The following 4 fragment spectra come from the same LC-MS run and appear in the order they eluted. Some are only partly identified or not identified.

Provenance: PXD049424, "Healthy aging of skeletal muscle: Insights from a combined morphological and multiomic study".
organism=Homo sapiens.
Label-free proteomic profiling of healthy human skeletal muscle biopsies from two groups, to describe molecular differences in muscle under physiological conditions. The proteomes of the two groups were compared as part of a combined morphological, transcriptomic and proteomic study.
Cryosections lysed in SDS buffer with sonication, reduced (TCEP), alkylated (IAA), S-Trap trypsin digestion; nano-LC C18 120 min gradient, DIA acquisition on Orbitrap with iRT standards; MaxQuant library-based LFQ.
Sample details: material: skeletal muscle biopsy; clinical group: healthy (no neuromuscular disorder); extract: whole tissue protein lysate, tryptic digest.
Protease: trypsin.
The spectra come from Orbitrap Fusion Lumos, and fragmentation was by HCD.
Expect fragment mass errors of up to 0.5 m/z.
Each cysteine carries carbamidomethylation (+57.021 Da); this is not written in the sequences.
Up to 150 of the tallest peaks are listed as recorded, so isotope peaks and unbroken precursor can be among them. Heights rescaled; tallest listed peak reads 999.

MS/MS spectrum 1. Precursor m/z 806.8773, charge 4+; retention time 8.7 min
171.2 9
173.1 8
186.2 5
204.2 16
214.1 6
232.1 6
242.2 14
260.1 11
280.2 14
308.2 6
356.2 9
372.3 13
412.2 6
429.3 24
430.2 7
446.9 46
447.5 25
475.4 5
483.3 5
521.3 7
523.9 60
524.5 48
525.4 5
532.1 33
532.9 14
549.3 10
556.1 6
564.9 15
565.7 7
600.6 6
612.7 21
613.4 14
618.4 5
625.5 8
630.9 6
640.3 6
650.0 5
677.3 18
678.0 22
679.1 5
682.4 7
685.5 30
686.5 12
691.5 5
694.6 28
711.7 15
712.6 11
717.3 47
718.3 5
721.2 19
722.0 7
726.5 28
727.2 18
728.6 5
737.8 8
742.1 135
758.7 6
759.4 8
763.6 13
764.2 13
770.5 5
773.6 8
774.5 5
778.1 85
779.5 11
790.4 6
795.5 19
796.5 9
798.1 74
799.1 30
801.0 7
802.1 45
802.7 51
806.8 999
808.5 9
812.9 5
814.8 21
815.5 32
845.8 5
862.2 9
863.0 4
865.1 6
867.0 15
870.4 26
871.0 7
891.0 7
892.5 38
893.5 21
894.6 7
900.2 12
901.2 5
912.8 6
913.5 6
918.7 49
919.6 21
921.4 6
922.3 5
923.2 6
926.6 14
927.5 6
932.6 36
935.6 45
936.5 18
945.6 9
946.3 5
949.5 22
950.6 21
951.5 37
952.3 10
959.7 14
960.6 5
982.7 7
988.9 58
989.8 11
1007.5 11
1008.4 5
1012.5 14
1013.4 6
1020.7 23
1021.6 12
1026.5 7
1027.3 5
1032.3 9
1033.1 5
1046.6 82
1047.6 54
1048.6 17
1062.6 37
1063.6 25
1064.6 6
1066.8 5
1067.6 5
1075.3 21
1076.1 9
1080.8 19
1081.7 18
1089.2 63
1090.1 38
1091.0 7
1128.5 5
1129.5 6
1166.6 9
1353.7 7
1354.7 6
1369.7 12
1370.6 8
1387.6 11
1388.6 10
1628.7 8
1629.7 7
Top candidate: unidentified
Neutral mass: 3223.480 Da

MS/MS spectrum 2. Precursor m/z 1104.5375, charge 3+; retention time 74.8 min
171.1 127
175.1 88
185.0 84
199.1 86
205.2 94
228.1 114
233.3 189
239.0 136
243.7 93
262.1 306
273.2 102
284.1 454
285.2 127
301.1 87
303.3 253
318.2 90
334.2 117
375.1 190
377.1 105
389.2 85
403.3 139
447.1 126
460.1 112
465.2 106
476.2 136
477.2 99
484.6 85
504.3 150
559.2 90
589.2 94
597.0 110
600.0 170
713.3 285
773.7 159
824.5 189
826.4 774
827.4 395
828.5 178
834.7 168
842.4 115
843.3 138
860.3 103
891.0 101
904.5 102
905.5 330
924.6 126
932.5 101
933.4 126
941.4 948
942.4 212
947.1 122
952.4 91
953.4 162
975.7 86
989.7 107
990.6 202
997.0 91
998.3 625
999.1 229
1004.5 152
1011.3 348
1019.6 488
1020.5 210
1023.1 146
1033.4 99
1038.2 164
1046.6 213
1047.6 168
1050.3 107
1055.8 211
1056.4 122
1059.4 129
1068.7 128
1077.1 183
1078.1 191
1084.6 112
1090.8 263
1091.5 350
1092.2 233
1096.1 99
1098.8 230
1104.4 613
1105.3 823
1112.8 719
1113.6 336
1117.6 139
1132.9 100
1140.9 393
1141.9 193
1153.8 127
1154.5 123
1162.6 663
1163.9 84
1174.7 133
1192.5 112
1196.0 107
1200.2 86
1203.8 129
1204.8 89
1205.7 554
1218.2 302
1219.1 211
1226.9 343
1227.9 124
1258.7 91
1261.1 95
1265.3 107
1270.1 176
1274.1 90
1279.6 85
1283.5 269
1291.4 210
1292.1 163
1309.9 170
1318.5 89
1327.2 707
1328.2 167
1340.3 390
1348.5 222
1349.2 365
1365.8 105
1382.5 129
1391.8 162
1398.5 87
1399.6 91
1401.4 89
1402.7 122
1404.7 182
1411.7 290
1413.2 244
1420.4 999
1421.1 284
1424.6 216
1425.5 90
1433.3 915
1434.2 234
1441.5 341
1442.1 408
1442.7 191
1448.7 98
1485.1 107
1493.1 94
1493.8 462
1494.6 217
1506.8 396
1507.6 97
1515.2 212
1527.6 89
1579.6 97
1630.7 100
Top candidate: IGIFGENEEVADR(+0.98)AYTGREFDDLPLAEQR [low, 60%] or IGIFGENEEVADRAYTGR(+0.98)EFDDLPLAEQR [very low, 30%]
These differ only in where the modification sits.
Source protein: Sarcoplasmic/endoplasmic reticulum calcium ATPase 1 (ATP2A1, O14983)
Residues: 639-667
Organism: Homo sapiens
Neutral mass: 3310.591 Da
Fragment ions under the best match:
| m/z | ion |
|---|---|
| 171.1 | b2 |
| 175.1 | y1 |
| 284.1 | b3 |
| 303.3 | y2 |
| 713.3 | y6 |
| 826.4 | y7 |
| 827.4 | y7 iso1 |
| 843.3 | b8-NH3 |
| 860.3 | b8 |
| 905.5 | y15 2+ |
| 941.4 | y8 |
| 942.4 | y8 iso1 |
| 990.6 | b18 2+ |
| 1019.6 | y17 2+ |
| 1056.4 | y9 |
| 1077.1 | y18 2+ |
| 1098.8 | p-H2O 3+ |
| 1112.8 | y19 2+ |
| 1226.9 | y21 2+ |
| 1348.5 | b24 2+ or y23 2+ |
| 1441.5 | y25 2+ |

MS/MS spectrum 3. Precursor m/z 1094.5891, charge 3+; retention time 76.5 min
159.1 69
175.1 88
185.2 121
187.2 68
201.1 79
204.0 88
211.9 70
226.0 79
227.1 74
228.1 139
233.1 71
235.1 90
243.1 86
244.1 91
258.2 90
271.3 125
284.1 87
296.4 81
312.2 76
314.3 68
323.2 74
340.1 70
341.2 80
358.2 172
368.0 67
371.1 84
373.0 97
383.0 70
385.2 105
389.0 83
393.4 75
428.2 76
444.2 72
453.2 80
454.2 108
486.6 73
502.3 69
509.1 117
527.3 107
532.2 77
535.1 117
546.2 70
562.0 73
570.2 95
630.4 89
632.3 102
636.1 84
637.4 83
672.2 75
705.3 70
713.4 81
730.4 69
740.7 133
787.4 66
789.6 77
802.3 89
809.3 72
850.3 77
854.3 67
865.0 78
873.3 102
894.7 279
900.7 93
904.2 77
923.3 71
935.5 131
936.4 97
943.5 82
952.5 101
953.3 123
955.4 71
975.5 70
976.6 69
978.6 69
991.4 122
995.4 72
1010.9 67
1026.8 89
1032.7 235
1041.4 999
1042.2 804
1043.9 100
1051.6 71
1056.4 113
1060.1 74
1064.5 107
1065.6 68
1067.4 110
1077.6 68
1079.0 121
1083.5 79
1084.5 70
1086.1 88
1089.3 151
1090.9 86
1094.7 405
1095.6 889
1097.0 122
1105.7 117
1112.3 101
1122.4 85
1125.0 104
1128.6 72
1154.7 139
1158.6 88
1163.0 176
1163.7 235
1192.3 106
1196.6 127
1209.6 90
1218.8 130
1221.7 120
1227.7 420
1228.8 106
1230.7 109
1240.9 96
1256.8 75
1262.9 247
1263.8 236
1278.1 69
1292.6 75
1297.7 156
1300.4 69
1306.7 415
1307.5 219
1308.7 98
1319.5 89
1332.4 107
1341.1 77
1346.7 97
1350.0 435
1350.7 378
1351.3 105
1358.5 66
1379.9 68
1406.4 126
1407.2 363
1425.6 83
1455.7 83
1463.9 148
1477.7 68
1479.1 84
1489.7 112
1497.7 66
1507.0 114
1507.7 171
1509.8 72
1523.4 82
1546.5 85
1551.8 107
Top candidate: LR(+0.98)SLLSSAENEPPVPLVSNWRPPQPINNR [high, 99%]
Chemical formula: C145H233N43O44
Precursor mass error: +4.2 ppm
Intensity explained: 17%
Source protein: Carbonic anhydrase 3 (CA3, P07451)
Residues: 225-253
Organism: Homo sapiens
Neutral mass: 3280.745 Da
Stretches of unproven order: L1-R2, S6-E9, P12-V14, P15-R21, P22-N28
Fragment ions:
| m/z | ion |
|---|---|
| 159.1 | imm(W) |
| 175.1 | y1 |
| 271.3 | b2 |
| 340.1 | b3-H2O |
| 341.2 | b3-NH3 |
| 358.2 | b3 |
| 385.2 | y3-H2O |
| 453.2 | b4-H2O |
| 454.2 | b4-NH3 |
| 894.7 | y15 2+ |
| 935.5 | y8 |
| 936.4 | y8 iso1 |
| 1041.4 | y18 2+ |
| 1105.7 | y19 2+ |
| 1163.0 | y20 2+ |
| 1350.0 | y24 2+ |
| 1406.4 | y25 2+ |

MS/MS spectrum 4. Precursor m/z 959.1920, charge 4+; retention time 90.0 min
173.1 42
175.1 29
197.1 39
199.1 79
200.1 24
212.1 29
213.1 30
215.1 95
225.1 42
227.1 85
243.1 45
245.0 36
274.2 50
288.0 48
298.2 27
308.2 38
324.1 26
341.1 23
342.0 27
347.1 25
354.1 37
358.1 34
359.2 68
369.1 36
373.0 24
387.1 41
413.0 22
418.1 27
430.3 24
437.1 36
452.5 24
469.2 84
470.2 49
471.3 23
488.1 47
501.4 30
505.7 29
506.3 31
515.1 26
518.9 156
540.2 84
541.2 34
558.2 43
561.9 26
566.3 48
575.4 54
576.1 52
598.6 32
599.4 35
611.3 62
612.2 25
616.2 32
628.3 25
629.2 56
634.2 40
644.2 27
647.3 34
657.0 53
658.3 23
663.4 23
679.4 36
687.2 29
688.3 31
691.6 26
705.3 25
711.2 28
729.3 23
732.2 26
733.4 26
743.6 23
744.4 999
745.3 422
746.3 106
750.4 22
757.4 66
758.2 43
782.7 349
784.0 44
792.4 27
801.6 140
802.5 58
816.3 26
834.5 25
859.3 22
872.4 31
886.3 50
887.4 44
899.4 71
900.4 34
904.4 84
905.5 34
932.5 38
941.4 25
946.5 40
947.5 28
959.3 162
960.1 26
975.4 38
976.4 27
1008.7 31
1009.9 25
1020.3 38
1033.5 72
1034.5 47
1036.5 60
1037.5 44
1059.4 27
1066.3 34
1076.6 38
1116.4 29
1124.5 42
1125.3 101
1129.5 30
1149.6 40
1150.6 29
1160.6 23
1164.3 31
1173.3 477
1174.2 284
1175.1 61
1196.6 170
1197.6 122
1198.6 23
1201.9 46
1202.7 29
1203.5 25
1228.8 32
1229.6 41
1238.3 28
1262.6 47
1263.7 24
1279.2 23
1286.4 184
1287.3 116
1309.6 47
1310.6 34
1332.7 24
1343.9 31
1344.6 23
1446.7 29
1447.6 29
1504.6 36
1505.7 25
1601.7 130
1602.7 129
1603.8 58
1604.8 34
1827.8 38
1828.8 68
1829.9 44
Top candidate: EIEDAAQFATADPEPPLEELGYHIYSSDPPFEVR at M+1 [medium, 80%]
Neutral mass: 3832.739 Da (M+1 peak)
Fragment ions:
| m/z | ion |
|---|---|
| 175.1 | y1 |
| 215.1 | a2 |
| 243.1 | b2 |
| 274.2 | y2 |
| 469.2 | b4-H2O |
| 540.2 | b5-H2O |
| 541.2 | b5-H2O iso1 |
| 558.2 | b5 |
| 647.3 | y5 |
| 744.4 | y6 |
| 745.3 | y6 iso1 |
| 757.4 | b7 |
| 782.7 | y20 3+ |
| 859.3 | y7 |
| 904.4 | b8 |
| 905.5 | b8 iso1 |
| 946.5 | y8 |
| 947.5 | y8 iso1 |
| 975.4 | b9 |
| 976.4 | b9 iso1 |
| 1033.5 | y9 |
| 1034.5 | y9 iso1 |
| 1076.6 | b10 |
| 1173.3 | y20 2+ |
| 1196.6 | y10 |
| 1197.6 | y10 iso1 |
| 1286.4 | y22 2+ |
| 1309.6 | y11 |
| 1310.6 | y11 iso1 |
| 1446.7 | y12 |
| 1447.6 | y12 iso1 |